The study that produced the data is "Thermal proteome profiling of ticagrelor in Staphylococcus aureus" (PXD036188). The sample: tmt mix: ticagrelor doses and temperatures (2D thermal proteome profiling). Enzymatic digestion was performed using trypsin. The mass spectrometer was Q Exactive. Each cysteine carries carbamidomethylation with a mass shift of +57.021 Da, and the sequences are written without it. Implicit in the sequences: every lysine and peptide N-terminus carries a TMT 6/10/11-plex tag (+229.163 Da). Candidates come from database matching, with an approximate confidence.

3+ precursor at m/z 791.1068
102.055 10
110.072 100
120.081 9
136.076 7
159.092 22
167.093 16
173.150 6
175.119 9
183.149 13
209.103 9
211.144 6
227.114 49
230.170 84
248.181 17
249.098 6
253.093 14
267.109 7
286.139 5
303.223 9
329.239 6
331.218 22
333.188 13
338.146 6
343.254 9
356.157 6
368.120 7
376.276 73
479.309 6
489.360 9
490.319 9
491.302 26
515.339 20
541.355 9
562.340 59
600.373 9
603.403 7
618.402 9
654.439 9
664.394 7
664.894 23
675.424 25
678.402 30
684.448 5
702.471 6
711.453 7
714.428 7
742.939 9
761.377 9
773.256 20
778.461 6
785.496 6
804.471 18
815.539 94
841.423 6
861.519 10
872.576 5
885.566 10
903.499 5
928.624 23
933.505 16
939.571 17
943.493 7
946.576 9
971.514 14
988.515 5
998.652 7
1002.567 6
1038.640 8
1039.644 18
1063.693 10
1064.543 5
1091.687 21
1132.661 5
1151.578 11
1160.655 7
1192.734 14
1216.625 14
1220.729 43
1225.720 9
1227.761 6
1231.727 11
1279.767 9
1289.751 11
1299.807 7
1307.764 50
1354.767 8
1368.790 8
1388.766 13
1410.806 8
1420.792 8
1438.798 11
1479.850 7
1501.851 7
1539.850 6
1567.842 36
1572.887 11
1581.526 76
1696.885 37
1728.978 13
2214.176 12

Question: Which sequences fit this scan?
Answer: IKDIYESMEEIADK
Certainty: almost certain

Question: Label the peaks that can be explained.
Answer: Imm-E = 102.055, Imm-Y = 136.076, whole tag = 230.170, b1 = 343.254, y1 = 376.276, y2 = 491.302, y3 = 562.340, y4 = 675.424, y5 = 804.471, b3 = 815.539, b4 = 928.624, y6 = 933.505, a5 = 1063.693, y7 = 1064.543, b5 = 1091.687, y8 = 1151.578, a6 = 1192.734, b6 = 1220.729, a7 = 1279.767, b7-H2O = 1289.751, b7 = 1307.764, a8 = 1410.806, b8-H2O = 1420.792, b8 = 1438.798, a9 = 1539.850, b9 = 1567.842, b10 = 1696.885

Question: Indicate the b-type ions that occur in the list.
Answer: b1, b3, b4, b5, b6, b7, b8, b9 and b10.

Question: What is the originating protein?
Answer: DUF47 domain-containing protein (ykaA, A0A0D1GNJ9), residues 176 to 189 (not unique: other genes encoding it, 2).